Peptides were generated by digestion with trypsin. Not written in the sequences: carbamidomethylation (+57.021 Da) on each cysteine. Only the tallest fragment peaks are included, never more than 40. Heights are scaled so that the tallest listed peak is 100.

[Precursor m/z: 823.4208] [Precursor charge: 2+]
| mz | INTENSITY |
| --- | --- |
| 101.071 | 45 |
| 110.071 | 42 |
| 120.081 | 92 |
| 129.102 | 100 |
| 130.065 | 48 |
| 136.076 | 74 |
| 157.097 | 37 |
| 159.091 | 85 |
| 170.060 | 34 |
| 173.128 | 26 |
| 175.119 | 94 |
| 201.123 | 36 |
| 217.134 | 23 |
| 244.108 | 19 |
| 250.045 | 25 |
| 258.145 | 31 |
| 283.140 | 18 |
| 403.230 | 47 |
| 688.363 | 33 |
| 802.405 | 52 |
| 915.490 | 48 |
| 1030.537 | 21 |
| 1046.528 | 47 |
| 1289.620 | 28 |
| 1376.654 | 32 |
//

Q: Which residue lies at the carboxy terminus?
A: R (arginine).

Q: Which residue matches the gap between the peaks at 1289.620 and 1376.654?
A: That is a gap of 87.034, so it matches serine (S) (residue mass 87.032).

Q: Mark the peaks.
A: 129.102 a2, 175.119 y1, 159.091 Imm-W, 802.405 y7, 915.490 y8, 1046.528 y9, 403.230 y3, 157.097 b2, 201.123 int. LS, 688.363 y6, 1376.654 y12, 258.145 int. LSG, 1289.620 y11, 173.128 int. LS-CO, 244.108 int. GW

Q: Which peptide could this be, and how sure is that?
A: GVLSGWMLNGIDLDR
Confidence: 0.99

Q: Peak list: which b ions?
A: b2.

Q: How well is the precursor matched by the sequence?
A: Computed m/z 823.4220, giving -1.4 ppm error.

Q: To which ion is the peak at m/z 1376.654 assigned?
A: m/z 1376.654, ion y12, the last 12 residues (SGWMLNGIDLDR), charge 1+.